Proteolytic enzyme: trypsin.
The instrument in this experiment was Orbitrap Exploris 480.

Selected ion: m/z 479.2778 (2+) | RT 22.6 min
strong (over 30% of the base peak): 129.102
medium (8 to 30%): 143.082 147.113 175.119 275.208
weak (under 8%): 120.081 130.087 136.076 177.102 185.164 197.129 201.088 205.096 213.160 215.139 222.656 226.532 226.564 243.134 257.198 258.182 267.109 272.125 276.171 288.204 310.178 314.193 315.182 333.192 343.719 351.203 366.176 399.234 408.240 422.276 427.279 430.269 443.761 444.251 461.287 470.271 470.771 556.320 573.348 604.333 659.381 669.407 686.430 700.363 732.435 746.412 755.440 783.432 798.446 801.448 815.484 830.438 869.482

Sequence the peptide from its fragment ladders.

Precursor m/z 479.2778, charge 2+, neutral mass 956.541 Da.

y fragments, read from the C-terminus, starting with one water and one proton (19.018):
y1 175.119: +156.101 = R
y ion 573.348: +398.229 = a stretch of undetermined residues
y ion 686.430: +113.082 = L/I
Last y -> MH+ (whole peptide): 271.12 = possibly D + R (order not shown)

Beginning at a proton (1.007), read the b ions from the N-terminus:
b2 143.082: +142.075 = possibly A + A
b3 272.125: +129.043 = E
b ion 783.432: +511.307 = a stretch of undetermined residues
(MH+ - H2O) less the final b ion: 156.11 = R

What the steps support is <gap 142.075>EL<gap 398.229>R; they leave the rest open. Each L may be isoleucine.

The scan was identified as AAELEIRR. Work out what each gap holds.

Gap 142.075 -> AA (142.074)
Gap 398.229 -> EIR (398.228)
Total: 956.540 Da calculated, 956.541 Da from the precursor.

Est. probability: 99%
Peaks accounted for: 175.119 is y1, 573.348 is y4, 686.430 is y5, 343.719 is y5++, 408.240 is y6++, 443.761 is y7++, 143.082 is b2, 272.125 is b3, 783.432 is b7, 314.193 is y2-NH3, 427.279 is y3-NH3, 556.320 is y4-NH3, 669.407 is y5-NH3, 798.446 is y6-NH3, 399.234 is y6-H2O++, 869.482 is y7-NH3, 755.440 is a7, 470.271 is parent-H2O++, 470.771 is parent-NH3++